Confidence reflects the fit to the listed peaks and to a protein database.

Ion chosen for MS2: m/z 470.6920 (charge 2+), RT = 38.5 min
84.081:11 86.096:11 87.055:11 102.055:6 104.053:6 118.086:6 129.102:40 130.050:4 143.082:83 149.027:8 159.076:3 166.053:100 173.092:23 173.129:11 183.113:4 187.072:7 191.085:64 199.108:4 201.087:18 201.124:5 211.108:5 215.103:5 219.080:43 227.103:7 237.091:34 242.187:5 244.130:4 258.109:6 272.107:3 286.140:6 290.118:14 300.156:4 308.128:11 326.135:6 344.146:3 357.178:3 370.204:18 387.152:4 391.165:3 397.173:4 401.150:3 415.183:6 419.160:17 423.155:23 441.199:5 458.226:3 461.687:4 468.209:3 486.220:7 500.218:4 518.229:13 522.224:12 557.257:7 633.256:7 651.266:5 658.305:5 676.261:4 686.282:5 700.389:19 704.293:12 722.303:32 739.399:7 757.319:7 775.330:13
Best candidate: SMAEVDAAM(ox)
Confidence: very strong, 99%
Molecular formula: C36H61N9O16S2
Monoisotopic mass: 939.3678 Da
Error: +1.8 ppm
Bond coverage: 7 of 8
Protein: Heterogeneous nuclear ribonucleoproteins A2/B1 (HNRNPA2B1, P22626)
Position in protein: 71-79
Species: Homo sapiens
Measured neutral mass: 939.369 Da
Fragment assignments: 166.053 [y1]; 237.091 [y2]; 308.128 [y3]; 423.155 [y4]; 522.224 [y5]; 651.266 [y6]; 722.303 [y7]; 219.080 [b2]; 290.118 [b3]; 419.160 [b4]; 518.229 [b5]; 633.256 [b6]; 704.293 [b7]; 775.330 [b8]; 173.092 [y2-CH4SO]; 244.130 [y3-CH4SO]; 458.226 [y5-CH4SO]; 658.305 [y7-CH4SO]; 272.107 [b3-H2O]; 401.150 [b4-H2O]; 500.218 [b5-H2O]; 686.282 [b7-H2O]; 757.319 [b8-H2O]; 191.085 [a2]; 391.165 [a4]; 461.687 [prec-H2O²⁺]; 143.082 [internal AA]; 159.076 [internal DA-CO]; 187.072 [internal DA]; 201.087 [internal AE]; 215.103 [internal VD]; 258.109 [internal DAA]; 286.140 [internal VDA]; 300.156 [internal AEV]; 326.135 [internal EVD-H2O]; 344.146 [internal EVD]; 357.178 [internal VDAA]; 415.183 [internal AEVD]; 102.055 [imm E]; 104.053 [imm M]

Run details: The material is from Homo sapiens. Conditions of this sample: run type: fraction series; strain: SK-N-MC expressing HLA-A*02:01; material: cells; health: Ewing sarcoma; treatment: interferon gamma; dose: 100 IU/mL; time: 24 h; extract: HLA class I peptides (bb7.2 immunoprecipitation); fraction: 5. Undigested sample; no protease applied. Fragmentation: HCD; instrument: Orbitrap Fusion.